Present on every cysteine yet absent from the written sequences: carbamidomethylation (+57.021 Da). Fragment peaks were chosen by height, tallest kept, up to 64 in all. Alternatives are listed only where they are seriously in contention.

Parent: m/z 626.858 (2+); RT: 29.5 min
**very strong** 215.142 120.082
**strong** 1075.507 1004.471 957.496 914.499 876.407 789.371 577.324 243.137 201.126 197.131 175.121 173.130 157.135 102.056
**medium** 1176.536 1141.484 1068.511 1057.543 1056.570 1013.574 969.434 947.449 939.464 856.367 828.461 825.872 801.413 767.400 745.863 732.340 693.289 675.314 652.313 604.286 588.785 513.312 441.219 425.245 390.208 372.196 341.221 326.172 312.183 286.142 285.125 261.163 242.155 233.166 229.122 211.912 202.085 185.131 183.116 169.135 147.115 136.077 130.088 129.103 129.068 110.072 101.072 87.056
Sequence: VPVESDIAPVAR - 99%
Modifications: none | Calculated mass: 1251.6823 Da | Matched intensity: 18% | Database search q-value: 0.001 | Protein match: Alpha-2-macroglobulin (A2M, Q7SIH1) | Residues: 528-539 | Measured neutral mass: 1251.701 Da
Fragment assignments: 102.056 -> imm(E); 169.135 -> a2; 175.121 -> y1; 197.131 -> b2; 425.245 -> b4; 513.312 -> y5; 577.324 -> y11²⁺; 828.461 -> y8; 957.496 -> y9; 1056.570 -> y10

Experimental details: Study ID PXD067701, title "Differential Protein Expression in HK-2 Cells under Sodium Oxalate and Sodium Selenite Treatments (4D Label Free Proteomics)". The analysed material came from Homo sapiens. Sample details: strain: HK-2; material: cells; treatment: sodium oxalate. The digesting enzyme was trypsin. Data were collected with HCD fragmentation on Q Exactive.